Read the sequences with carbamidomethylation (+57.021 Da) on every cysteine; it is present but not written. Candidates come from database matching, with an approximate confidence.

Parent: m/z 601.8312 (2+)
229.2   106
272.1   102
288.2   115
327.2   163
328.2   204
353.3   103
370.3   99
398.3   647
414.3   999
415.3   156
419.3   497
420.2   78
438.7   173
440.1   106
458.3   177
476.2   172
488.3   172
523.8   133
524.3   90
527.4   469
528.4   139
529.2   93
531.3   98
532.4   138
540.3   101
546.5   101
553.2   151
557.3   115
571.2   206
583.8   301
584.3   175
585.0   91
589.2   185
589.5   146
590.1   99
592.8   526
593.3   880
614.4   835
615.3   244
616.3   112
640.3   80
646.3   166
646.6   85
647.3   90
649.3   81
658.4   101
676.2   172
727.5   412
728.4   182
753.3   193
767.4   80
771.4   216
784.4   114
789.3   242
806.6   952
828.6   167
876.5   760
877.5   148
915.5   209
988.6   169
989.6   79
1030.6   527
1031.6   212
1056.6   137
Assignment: TADSTLSLPGLK
Confidence: high, 99%
Alternatives: none close
Modified residues: none
Formula: C52H91N13O19
Order taken from the database: T1-A2, P9-L11
Fragment assignments: 288.2 -> b3, 414.3 -> y4, 415.3 -> y4+i, 458.3 -> b5-H2O or y9^2, 476.2 -> b5, 527.4 -> y5, 528.4 -> y5+i, 571.2 -> b6-H2O, 593.3 -> parent-H2O^2, 614.4 -> y6, 615.3 -> y6+i, 658.4 -> b7-H2O, 676.2 -> b7, 727.5 -> y7, 728.4 -> y7+i, 771.4 -> b8-H2O, 828.6 -> y8, 915.5 -> y9, 1030.6 -> y10, 1031.6 -> y10+i, 1056.6 -> b11

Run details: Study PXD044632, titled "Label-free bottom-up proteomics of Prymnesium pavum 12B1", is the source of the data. In terms of species, the sample is from Prymnesium parvum. The sample: strain: 12B1; material: lyophilized cell pellet; extract: tryptic peptides (urea/SDS lysate). For digestion, trypsin was used. Note that the data were acquired on Orbitrap Fusion with CID fragmentation. Fragment m/z values are accurate only to about 0.5.